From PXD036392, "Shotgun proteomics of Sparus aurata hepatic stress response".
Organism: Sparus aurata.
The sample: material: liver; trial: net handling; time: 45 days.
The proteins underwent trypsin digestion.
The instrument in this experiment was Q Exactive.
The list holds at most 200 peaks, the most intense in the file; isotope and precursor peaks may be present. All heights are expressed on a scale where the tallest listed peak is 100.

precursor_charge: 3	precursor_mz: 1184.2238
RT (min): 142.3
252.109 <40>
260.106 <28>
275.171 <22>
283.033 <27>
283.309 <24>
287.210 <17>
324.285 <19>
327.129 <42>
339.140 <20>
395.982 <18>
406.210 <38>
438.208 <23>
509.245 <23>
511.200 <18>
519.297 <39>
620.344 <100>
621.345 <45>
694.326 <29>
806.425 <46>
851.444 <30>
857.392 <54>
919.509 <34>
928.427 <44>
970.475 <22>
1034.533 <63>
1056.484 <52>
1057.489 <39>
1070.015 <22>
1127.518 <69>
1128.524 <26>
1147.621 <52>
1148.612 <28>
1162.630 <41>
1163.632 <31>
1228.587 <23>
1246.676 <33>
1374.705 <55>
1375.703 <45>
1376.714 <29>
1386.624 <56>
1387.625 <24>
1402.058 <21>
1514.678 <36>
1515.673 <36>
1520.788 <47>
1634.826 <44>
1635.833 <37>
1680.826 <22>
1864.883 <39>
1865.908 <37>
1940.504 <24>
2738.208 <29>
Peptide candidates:
  HNSVAGQYAQAC(+57.02)VQTAGQC(+57.02)GTDVLDLWTLMQK (confidence 0.99)
PTMs: carbamidomethylation on C12 and carbamidomethylation on C19; Formula: C150H236N44O50S3; Calculated monoisotopic mass: 3549.6439 Da; Observed mass: 3549.650 Da; Residues whose order the peaks leave open: H1-N2, G6-Q7, C12-V13, T15-A16, G17-D22, Q31-K32
Explained peaks: 275.17 y2+ +QK, 406.21 y3+ +M, 519.30 y4+ +L, 620.34 y5+ +T, 806.43 y6+ +W, 919.51 y7+ +L, 1034.53 y8+ +D, 1147.62 y9+ +L, 1246.68 y10+ +V, 1864.88 y16+, 252.11 b2+ +HN, 339.14 b3+ +S, 438.21 b4+ +V, 509.25 b5+ +A, 694.33 b7+ +GQ, 857.39 b8+ +Y, 928.43 b9+ +A, 1056.48 b10+ +Q, 1127.52 b11+ +A, 1386.62 b13+ +C(+57.02)V, 1514.68 b14+ +Q, 260.11 internal-C(+57.02)V, 621.35 y5+ 13C, 1057.49 b10+ 13C, 1128.52 b11+ 13C, 1387.63 b13+ 13C, 1515.67 b14+ 13C